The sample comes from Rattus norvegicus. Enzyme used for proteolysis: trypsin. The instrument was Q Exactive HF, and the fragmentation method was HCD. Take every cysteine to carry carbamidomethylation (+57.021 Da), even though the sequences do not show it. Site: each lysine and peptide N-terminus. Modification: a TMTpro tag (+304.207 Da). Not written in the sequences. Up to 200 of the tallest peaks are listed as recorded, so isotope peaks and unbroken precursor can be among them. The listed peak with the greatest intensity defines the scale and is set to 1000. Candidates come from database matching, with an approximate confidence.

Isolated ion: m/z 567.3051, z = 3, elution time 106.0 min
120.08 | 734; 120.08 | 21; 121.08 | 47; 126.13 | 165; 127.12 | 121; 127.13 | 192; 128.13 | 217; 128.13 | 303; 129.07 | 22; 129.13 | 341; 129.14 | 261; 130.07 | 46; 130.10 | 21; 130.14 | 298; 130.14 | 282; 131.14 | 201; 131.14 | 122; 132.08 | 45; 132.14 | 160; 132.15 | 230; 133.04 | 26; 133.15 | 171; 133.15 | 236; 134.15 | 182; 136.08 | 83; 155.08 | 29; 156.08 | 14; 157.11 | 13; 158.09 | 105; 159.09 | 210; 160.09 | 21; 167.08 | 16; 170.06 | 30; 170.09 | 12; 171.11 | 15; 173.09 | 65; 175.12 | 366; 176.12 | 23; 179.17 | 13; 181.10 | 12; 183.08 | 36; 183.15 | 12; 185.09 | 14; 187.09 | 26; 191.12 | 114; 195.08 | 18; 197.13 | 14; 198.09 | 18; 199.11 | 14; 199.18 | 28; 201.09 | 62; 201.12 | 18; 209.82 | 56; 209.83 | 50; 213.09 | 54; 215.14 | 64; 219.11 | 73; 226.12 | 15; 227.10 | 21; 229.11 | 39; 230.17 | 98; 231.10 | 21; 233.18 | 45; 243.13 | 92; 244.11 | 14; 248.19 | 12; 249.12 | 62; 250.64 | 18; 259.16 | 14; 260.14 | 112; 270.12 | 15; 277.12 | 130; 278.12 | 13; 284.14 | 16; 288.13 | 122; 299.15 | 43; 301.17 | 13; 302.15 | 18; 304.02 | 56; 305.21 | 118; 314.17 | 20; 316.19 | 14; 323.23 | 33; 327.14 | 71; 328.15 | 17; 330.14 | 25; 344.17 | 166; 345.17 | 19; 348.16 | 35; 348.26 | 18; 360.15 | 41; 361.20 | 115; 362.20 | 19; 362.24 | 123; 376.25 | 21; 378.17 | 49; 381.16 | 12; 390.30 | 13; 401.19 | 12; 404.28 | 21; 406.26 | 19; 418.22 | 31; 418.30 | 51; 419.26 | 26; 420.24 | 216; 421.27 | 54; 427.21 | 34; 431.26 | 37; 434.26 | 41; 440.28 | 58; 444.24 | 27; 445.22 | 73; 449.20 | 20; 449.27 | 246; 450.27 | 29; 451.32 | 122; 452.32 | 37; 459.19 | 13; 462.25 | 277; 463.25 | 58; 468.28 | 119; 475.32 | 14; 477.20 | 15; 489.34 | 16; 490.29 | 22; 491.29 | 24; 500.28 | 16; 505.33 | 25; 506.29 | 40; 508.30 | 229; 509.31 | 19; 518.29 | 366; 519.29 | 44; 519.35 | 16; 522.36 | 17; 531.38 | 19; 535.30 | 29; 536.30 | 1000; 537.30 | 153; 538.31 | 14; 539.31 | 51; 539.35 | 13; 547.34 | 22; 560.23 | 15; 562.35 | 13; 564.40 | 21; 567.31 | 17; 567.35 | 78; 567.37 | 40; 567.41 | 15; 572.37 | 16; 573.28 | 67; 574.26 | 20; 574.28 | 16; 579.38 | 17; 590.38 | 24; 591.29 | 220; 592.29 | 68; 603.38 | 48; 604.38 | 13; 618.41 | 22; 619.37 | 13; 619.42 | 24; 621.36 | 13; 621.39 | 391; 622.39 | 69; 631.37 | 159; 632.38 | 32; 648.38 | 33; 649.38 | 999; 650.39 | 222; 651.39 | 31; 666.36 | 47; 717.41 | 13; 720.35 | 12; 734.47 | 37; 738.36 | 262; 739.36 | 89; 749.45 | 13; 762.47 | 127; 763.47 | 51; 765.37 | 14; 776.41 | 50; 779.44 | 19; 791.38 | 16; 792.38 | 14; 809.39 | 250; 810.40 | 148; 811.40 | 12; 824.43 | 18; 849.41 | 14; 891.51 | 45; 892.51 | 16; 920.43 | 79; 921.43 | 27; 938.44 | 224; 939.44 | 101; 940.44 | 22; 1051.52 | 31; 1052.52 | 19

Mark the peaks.
y1 at 175.12, y2 at 361.20, y3 at 462.25, y4 at 591.29, y5 at 738.36, y6 at 809.39, y7 at 938.44, y8 at 1051.52, b1 at 362.24, b2 at 449.27, b3 at 536.30, b4 at 649.38, b5 at 762.47, b6 at 891.51, y1-H2O at 157.11, y1-NH3 at 158.09, y2-NH3 at 344.17, y3-H2O at 444.24, y3-NH3 at 445.22, y4-H2O at 573.28, y4-NH3 at 574.26, y5-H2O at 720.35, y6-H2O at 791.38, y7-H2O at 920.43, b2-H2O at 431.26, b3-H2O at 518.29, b4-H2O at 631.37, a2 at 421.27, a3 at 508.30, a4 at 621.39, a5 at 734.47, internal-EA-CO at 173.09, internal-EA-H2O at 183.08, internal-AF-CO at 191.12, internal-EA at 201.09, internal-SL at 201.12, internal-ET-H2O at 213.09, internal-IE-CO at 215.14, internal-AF at 219.11, internal-ET at 231.10, internal-IE at 243.13, internal-FE-CO at 249.12, internal-TW-CO at 260.14, internal-TW-H2O at 270.12, internal-FE at 277.12, internal-TW at 288.13, internal-IEA at 314.17, internal-EAF-H2O at 330.14, internal-EAF at 348.16, internal-FET-H2O at 360.15, internal-FET at 378.17, internal-AFET at 449.20, internal-EAFE at 477.20, F immonium at 120.08, W immonium at 159.09, whole tag at 305.21, reporter ion at 126.13, reporter ion at 127.12, reporter ion at 127.13, reporter ion at 128.13, reporter ion at 128.13, reporter ion at 129.13, reporter ion at 129.14, reporter ion at 130.14, reporter ion at 130.14, reporter ion at 131.14, reporter ion at 131.14, reporter ion at 132.14, reporter ion at 132.15, reporter ion at 133.15, reporter ion at 133.15, reporter ion at 134.15, F immonium isotope at 121.08, W immonium isotope at 160.09, y1 isotope at 176.12, internal-FE isotope at 278.12, y2-NH3 isotope at 345.17, y2 isotope at 362.20, b2 isotope at 450.27, y3 isotope at 463.25, a3 isotope at 509.31, b3-H2O isotope at 519.29, b3 isotope at 537.30, b3 2nd isotope at 538.31, y4-H2O isotope at 574.28, y4 isotope at 592.29, a4 isotope at 622.39, b4-H2O isotope at 632.38, b4 isotope at 650.39, b4 2nd isotope at 651.39, y5 isotope at 739.36, b5 isotope at 763.47, y6-H2O isotope at 792.38, y6 isotope at 810.40, y6 2nd isotope at 811.40, b6 isotope at 892.51, y7-H2O isotope at 921.43, y7 isotope at 939.44, y7 2nd isotope at 940.44, y8 isotope at 1052.52

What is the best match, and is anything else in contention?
{"GSSLIEAFETWR": 0.99}

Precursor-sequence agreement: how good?
The theoretical m/z is 567.3040, which gives an error of +1.9 ppm.

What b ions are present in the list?
b1, b2, b3, b4, b5 and b6.

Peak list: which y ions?
y1, y2, y3, y4, y5, y6, y7 and y8.